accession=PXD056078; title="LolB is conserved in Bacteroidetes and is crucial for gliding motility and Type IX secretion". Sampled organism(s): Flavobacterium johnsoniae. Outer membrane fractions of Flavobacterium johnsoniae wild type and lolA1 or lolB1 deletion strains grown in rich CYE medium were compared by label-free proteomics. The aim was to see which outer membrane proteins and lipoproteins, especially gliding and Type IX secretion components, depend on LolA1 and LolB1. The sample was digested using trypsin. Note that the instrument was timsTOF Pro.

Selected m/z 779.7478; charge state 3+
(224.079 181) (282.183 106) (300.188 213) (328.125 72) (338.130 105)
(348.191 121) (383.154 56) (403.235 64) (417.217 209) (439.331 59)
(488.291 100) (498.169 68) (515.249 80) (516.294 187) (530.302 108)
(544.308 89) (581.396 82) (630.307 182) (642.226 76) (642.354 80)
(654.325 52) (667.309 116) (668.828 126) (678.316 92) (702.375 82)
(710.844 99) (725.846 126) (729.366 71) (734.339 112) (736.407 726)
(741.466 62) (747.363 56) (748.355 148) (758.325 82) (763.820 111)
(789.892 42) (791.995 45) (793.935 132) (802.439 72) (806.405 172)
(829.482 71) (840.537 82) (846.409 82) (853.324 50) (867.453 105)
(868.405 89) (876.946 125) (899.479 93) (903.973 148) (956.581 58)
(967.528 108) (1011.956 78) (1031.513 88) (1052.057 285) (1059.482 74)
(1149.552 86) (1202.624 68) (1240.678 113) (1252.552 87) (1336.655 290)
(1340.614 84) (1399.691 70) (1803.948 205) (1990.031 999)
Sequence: SFISVLILQGMINDPSTDMKK [90%]
PTMs: none | Bonds covered: 4 of 20 | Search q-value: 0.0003 | Protein: DUF4369 domain-containing protein (SAMN05444388_107100, A0A1M5QN41) | Location: 189-209 | Species: Flavobacterium johnsoniae | Measured neutral mass: 2336.222 Da
Identified fragments: {"806.405": "y_7", "1803.948": "y_16", "1990.031": "y_18", "1052.057": "y_19^2", "348.191": "b_3", "417.217": "b_4-H2O"}